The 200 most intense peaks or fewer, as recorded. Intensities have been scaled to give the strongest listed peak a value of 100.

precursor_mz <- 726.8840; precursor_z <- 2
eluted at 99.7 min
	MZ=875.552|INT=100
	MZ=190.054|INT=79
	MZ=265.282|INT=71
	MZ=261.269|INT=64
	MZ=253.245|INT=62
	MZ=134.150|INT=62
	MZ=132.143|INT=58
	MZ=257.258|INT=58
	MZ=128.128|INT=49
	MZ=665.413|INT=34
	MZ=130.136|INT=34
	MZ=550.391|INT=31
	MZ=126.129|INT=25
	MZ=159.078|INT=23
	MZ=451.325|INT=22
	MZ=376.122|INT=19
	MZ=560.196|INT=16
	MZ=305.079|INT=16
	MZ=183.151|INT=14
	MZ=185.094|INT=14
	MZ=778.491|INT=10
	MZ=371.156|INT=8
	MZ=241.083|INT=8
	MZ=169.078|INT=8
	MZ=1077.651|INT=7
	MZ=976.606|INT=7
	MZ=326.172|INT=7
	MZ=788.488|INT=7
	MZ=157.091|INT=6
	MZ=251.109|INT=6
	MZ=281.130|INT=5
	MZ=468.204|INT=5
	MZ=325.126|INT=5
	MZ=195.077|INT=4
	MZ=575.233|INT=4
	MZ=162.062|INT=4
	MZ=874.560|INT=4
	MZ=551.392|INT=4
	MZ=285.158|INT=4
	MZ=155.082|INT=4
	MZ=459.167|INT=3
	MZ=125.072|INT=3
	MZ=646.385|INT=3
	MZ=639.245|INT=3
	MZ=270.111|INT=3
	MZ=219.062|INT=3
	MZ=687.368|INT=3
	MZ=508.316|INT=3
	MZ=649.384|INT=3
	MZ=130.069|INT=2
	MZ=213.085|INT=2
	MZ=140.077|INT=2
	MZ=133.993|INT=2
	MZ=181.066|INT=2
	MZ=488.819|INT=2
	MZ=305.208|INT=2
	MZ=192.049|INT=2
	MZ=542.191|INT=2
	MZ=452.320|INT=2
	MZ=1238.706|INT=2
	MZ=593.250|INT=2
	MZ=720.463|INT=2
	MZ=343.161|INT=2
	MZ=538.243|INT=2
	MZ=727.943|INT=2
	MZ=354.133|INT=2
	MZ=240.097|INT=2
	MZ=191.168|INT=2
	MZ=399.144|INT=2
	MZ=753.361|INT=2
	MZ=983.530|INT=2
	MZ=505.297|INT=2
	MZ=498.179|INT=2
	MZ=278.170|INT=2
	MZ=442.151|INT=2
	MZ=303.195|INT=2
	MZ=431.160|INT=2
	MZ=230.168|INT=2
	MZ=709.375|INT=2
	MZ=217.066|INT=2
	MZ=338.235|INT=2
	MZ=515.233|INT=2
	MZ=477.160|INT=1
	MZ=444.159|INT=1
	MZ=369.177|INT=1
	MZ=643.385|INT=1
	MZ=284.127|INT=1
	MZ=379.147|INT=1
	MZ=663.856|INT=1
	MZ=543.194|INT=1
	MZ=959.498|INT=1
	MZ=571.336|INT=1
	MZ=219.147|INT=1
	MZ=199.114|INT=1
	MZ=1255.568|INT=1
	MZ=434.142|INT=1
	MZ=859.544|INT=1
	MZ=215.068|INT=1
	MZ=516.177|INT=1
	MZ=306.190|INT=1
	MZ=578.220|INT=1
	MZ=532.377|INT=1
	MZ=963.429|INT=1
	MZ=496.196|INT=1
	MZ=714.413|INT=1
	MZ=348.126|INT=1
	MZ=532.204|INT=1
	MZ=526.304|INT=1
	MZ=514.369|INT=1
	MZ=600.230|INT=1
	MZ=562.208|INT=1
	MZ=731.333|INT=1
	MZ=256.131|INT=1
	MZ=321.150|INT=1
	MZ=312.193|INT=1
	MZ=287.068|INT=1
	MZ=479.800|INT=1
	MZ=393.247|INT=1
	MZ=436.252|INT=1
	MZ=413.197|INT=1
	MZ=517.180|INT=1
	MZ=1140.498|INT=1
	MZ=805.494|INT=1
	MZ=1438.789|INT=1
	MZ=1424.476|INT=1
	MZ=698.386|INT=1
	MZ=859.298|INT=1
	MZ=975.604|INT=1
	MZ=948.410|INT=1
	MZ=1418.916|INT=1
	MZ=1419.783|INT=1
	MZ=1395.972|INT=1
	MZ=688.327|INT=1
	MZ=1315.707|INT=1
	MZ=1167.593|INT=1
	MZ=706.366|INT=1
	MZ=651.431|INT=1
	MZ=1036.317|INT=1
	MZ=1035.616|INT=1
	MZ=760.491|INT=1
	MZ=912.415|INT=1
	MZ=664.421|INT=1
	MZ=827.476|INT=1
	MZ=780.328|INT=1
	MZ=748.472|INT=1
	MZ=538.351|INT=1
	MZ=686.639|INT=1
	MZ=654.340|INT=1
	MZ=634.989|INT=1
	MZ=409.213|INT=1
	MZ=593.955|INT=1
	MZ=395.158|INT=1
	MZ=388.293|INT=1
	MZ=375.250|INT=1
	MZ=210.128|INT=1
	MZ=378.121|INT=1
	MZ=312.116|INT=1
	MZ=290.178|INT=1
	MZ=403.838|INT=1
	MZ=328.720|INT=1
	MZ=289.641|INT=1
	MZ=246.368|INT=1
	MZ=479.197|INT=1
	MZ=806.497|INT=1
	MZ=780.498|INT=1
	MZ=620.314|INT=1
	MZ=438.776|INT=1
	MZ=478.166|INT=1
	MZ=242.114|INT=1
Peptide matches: {"[Acetyl]-M[Oxidation]DATTPLDVK[TMTpro]": "near certain"}
Molecular formula: C56[13C]7H106N12[15N]2O22S; Mass error: +2.2 ppm; Bond coverage: 9 of 9; Precursor neutral mass: 1451.753 Da
Fragment annotation: y1 +K[TMTpro] 451.325 | y2 +V 550.391 | y3 +D 665.413 | y4 +L 778.491 | y5 +P 875.552 | y6 +T 976.606 | y7 +T 1077.651 | b1 +[Acetyl]-M[Oxidation] 190.054 | b2 +D 305.079 | b3 +A 376.122 | b4 +T 477.160 | b5 +T 578.220 | y2-H2O 532.377 | y4-H2O 760.491 | y6-H2O²⁺ 479.800 | b2-CH4SO 241.083 | b2-H2O 287.068 | b5-H2O 560.196 | a1 162.062 | a3 348.126 | int TPL 312.193 | int PLD 326.172 | reporter ion 126.129 | reporter ion 128.128 | reporter ion 130.136 | reporter ion 132.143 | reporter ion 134.150 | b4+i 478.166 | y2+i 551.392

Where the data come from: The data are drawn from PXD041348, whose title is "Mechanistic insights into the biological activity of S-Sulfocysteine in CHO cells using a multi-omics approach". The sample under study is from Cricetulus griseus. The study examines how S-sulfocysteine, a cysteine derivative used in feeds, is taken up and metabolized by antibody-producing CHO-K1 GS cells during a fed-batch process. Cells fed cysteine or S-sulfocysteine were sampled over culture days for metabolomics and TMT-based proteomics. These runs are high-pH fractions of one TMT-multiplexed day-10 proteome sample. Sample conditions: run type: fraction series; strain: CHO-K1 GS; material: cells; extract: tryptic peptides, high pH reversed-phase fraction; fraction: fraction 1. Peptides were produced with trypsin as the protease. Instrument: timsTOF Pro.